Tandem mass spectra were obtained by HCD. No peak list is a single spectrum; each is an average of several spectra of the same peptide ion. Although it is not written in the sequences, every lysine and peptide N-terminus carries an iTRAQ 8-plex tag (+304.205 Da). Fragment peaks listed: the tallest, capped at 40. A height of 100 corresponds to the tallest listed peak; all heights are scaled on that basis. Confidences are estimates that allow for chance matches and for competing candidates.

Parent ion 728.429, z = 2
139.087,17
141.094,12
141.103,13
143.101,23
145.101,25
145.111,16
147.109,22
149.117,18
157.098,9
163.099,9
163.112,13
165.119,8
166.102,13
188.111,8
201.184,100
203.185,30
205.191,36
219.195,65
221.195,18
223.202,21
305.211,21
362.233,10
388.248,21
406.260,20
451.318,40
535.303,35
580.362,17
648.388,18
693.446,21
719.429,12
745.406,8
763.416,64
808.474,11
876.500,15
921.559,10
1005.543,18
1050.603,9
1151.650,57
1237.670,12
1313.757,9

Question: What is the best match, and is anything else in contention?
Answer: TELDIEK
Estimated probability: 99%

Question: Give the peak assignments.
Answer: b4 = 763.42, y1 = 451.32, b2 = 535.30, tag ion = 305.21, y3 = 693.45, b1 = 406.26, b3 = 648.39, b6 = 1005.54, y2 = 580.36, b5 = 876.50, prec-H2O²⁺ = 719.43, y4 = 808.47, y5 = 921.56, y6 = 1050.60, b4-H2O = 745.41

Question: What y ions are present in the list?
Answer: y1, y2, y3, y4, y5 and y6.